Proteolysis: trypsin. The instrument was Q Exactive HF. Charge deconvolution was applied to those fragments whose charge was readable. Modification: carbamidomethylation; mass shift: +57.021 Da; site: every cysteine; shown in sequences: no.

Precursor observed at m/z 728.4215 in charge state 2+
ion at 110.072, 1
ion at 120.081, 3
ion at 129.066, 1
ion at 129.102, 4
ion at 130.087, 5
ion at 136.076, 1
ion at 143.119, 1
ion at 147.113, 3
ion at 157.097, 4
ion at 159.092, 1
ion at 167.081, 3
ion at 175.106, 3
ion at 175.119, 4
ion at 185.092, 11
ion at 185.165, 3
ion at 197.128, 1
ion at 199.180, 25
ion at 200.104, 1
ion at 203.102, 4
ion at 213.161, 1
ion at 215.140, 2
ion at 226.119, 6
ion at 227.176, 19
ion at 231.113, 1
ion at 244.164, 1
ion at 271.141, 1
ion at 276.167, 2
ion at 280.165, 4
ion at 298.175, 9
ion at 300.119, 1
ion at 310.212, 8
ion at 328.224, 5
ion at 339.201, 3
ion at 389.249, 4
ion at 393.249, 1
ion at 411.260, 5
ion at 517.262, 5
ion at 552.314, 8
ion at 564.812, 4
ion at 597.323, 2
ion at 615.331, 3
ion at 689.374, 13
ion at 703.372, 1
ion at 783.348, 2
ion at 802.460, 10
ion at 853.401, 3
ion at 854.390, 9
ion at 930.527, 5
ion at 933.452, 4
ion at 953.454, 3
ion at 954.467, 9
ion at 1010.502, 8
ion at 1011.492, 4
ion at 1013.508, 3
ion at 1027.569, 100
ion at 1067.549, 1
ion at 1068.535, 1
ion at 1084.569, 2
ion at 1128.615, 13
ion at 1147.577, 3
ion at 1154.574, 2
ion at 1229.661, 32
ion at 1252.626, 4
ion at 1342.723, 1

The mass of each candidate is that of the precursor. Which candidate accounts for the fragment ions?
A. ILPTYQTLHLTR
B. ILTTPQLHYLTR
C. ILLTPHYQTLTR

It is B, ILTTPQLHYLTR.

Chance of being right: 99%
Interpreted peaks: 175.119: y1, 276.167: y2, 389.249: y3, 552.314: y4, 689.374: y5, 802.460: y6, 930.527: y7, 1027.569: y8, 1128.615: y9, 564.812: y9++, 1229.661: y10, 615.331: y10++, 227.176: b2, 328.224: b3, 310.212: b3-H2O, 411.260: b4-H2O, 199.180: a2, 175.106: internal TT-CO, 185.092: internal TT-H2O, 197.128: internal LT-H2O, 203.102: internal TT, 215.140: internal LT, 226.119: internal PQ, 339.201: internal PQL, 110.072: imm H, 136.076: imm Y